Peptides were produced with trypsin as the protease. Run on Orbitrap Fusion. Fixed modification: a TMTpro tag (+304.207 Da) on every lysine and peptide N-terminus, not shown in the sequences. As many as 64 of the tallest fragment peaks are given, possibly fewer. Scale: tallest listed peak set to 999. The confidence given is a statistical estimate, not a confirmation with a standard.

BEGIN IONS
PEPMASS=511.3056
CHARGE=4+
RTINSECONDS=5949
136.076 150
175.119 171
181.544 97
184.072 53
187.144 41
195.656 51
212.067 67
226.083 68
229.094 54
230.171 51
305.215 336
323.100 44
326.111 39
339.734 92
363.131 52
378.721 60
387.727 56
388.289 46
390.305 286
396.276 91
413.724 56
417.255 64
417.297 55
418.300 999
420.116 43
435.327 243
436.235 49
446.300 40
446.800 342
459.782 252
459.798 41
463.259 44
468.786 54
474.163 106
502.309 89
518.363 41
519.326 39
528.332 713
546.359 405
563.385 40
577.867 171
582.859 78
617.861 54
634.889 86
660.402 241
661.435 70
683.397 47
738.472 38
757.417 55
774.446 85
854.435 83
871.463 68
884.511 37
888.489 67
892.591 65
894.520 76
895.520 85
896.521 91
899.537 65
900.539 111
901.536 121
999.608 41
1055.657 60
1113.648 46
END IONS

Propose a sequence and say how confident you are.
LQNNNVYTIAKR
Assignment confidence: 99%
Close rivals: none

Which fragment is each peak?
175.119 y1; 339.734 y3^2; 396.276 y4^2; 892.591 y5; 446.800 y5^2; 1055.657 y6; 528.332 y6^2; 577.867 y7^2; 634.889 y8^2; 418.300 b1; 546.359 b2; 660.402 b3; 774.446 b4; 888.489 b5; 661.435 y3-NH3; 519.326 y6-H2O^2; 683.397 y9-NH3^2; 757.417 b4-NH3; 871.463 b5-NH3; 390.305 a1; 518.363 a2; 229.094 internal-NN; 136.076 imm(Y); 305.215 intact tag

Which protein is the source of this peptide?
AP-2 complex subunit beta (Ap2b1, Q9DBG3), residues 868 to 879.

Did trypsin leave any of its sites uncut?
1 missed: after K11.

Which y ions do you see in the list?
y1, y3, y4, y5, y6, y7 and y8.